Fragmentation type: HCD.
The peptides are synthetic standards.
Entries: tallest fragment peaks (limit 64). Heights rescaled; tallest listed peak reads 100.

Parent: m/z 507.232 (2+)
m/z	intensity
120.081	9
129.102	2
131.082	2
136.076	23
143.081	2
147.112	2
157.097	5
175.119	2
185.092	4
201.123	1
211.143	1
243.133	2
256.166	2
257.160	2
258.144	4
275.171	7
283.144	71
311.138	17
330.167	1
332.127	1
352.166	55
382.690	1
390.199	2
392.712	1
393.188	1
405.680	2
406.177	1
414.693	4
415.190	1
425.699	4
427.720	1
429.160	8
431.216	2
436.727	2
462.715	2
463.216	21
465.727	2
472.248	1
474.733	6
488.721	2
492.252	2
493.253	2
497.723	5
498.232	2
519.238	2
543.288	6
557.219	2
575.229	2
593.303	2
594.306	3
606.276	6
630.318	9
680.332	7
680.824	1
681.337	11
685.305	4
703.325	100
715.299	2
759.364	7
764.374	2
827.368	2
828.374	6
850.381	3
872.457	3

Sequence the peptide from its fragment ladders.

The neutral mass calculated from the precursor m/z 507.232 and charge 2+ is 1012.449 Da.

From the C-terminus, the y series, with water plus one proton (19.018) as its origin:
y1 147.112: +128.094 = K
y2 275.171: +128.059 = Q
y3 390.199: +115.028 = D
y4 519.238: +129.039 = E
y5 606.276: +87.038 = S
y6 703.325: +97.049 = P
Difference between MH+ and the last y ion: 310.13 = tentatively F + Y, order unknown

The steps fix [310.13 Da]PSEDQK, where a mass stands for residues that they leave open.

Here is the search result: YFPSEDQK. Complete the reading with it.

- YF: calculated 310.132, observed 310.13
Calculated mass 1012.450 Da; observed 1012.449 Da.

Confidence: firm, 99%
Assignments: 703.325 = y6; 283.144 = a2; 352.166 = y6^2; 136.076 = imm Y; 311.138 = b2; 120.081 = imm F; 429.160 = int(PSED); 275.171 = y2; 606.276 = y5; 157.097 = int(PS-CO); 185.092 = int(PS); 425.699 = y7^2; 258.144 = y2-NH3; 390.199 = y3; 557.219 = int(PSEDQ); 257.160 = y2-H2O; 519.238 = y4; 129.102 = y1-H2O; 147.112 = y1